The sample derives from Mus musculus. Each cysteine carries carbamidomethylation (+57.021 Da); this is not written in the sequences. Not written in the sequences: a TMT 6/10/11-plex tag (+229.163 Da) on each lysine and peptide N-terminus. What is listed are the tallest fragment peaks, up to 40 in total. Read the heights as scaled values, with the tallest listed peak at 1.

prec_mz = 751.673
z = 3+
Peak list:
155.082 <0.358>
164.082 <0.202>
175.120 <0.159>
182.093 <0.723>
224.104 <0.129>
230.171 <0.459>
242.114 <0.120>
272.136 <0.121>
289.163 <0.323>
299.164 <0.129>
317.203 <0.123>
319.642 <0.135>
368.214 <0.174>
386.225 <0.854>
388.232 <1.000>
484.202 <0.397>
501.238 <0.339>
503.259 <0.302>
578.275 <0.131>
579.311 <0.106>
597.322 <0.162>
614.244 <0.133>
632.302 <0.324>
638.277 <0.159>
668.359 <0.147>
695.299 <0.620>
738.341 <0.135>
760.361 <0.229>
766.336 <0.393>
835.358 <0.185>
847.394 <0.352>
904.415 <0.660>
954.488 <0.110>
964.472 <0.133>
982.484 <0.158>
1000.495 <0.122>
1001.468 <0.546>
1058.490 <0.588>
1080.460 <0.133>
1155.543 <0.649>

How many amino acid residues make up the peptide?
Number of residues: 22.

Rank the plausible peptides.
1. SS(ph)PGGASTGSPGPGSQEDVGGR, 98%

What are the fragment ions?
internal PG	155.082
y1	175.120
internal GSP-H2O	224.104
tag ion	230.171
internal GSP	242.114
y3-NH3	272.136
y3	289.163
b1	317.203
b2-H3PO4	386.225
y4	388.232
b2	484.202
y10²⁺	501.238
y5	503.259
y12²⁺	578.275
b5-H3PO4	597.322
internal PGSQED	614.244
y6	632.302
b4	638.277
b6-H3PO4	668.359
b5	695.299
a6	738.341
y7	760.361
b6	766.336
b7-H2O	835.358
y8	847.394
y9	904.415
b10-H3PO4	1000.495
y10	1001.468
y11	1058.490
b10-H2O	1080.460
y12	1155.543